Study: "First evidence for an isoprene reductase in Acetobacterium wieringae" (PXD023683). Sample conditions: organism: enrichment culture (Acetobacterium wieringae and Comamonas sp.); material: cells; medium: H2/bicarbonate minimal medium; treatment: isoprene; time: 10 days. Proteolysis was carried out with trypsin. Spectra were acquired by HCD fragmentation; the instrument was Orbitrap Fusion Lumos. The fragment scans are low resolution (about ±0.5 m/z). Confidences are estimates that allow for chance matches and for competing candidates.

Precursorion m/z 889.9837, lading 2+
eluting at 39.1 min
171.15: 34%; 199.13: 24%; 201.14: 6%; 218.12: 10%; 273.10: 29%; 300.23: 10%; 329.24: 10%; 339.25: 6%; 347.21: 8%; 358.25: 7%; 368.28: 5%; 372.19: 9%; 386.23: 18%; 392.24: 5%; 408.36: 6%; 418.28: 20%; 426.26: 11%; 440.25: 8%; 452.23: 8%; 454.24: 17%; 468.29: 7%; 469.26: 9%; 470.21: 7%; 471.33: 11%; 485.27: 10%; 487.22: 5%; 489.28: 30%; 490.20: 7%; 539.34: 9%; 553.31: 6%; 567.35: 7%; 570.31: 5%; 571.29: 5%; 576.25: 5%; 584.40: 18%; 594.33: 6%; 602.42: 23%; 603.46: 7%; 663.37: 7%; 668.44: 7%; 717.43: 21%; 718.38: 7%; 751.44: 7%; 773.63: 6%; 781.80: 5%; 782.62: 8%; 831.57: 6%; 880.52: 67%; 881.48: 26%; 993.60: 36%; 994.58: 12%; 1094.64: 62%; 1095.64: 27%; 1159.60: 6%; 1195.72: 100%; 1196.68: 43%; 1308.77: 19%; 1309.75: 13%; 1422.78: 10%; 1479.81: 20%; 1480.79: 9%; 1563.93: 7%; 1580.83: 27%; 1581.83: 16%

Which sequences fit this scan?
1) VVTGNLTTIYDIAAEAK | confident

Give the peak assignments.
171.15 a2; 199.13 b2; 201.14 y2-NH3; 218.12 y2; 300.23 b3; 329.24 a4 or y3-H2O; 339.25 b4-H2O; 347.21 y3; 418.28 y4; 454.24 b5-NH3; 471.33 b5; 489.28 y5; 490.20 y5 13C; 567.35 b6-NH3; 584.40 b6; 602.42 y6; 603.46 y6 13C; 668.44 b7-NH3; 717.43 y7; 718.38 y7 13C; 831.57 y16-H2O^2; 880.52 y8; 881.48 y8 13C; 993.60 y9; 994.58 y9 13C; 1094.64 y10; 1095.64 y10 13C; 1159.60 b11-H2O; 1195.72 y11; 1196.68 y11 13C; 1308.77 y12; 1309.75 y12 13C; 1422.78 y13; 1479.81 y14; 1480.79 y14 13C; 1563.93 y15-NH3; 1580.83 y15; 1581.83 y15 13C

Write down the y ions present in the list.
y2, y3, y4, y5, y6, y7, y8, y9, y10, y11, y12, y13, y14 and y15.

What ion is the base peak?
The ion at m/z 1195.72 is y11, corresponding to the last 11 residues (TTIYDIAAEAK), charge 1+.

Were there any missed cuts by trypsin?
Missed cleavages: none.